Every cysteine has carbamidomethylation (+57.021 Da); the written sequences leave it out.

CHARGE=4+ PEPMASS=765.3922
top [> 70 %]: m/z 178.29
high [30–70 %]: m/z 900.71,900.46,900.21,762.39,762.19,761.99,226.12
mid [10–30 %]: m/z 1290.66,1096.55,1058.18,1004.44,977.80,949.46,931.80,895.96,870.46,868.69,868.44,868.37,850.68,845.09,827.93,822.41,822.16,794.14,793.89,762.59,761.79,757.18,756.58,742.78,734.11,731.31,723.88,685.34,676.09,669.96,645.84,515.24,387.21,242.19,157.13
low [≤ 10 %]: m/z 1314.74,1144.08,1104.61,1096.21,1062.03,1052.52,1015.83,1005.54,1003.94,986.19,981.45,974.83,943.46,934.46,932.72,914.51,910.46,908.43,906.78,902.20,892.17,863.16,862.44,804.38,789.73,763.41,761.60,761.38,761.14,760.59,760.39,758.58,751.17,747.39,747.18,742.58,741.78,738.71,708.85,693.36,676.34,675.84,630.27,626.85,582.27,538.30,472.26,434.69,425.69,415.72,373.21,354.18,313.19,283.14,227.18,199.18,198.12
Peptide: HKAGEHIGICSVCSAHPLVIEAALAFDR 90%
Modifications: only the fixed ones
Chemical formula: C133H212N40O39S2
Monoisotopic mass: 3057.5277 Da
Protein: D-tagatose-1,6-bisphosphate aldolase subunit GatZ (gatZ, Q8X7H4)
Location: 8-35
Peaks accounted for:
- 387.21: b7 2+
- 415.72: b8 2+
- 472.26: b9 2+
- 582.27: b16 3+
- 685.34: b19 3+
- 761.14: p-NH3 4+
- 761.38: p-NH3 4+ 13C
- 763.41: y7
- 789.73: b22 3+
- 804.38: b15 2+
- 931.80: y26 3+
- 1005.54: y9
- 1104.61: y10
- 1314.74: y12

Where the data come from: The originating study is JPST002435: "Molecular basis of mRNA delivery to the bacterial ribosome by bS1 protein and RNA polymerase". Sample organism: Escherichia coli. Enzymatic digestion was performed using trypsin. Instrument: Orbitrap Fusion Lumos (fragmentation by HCD).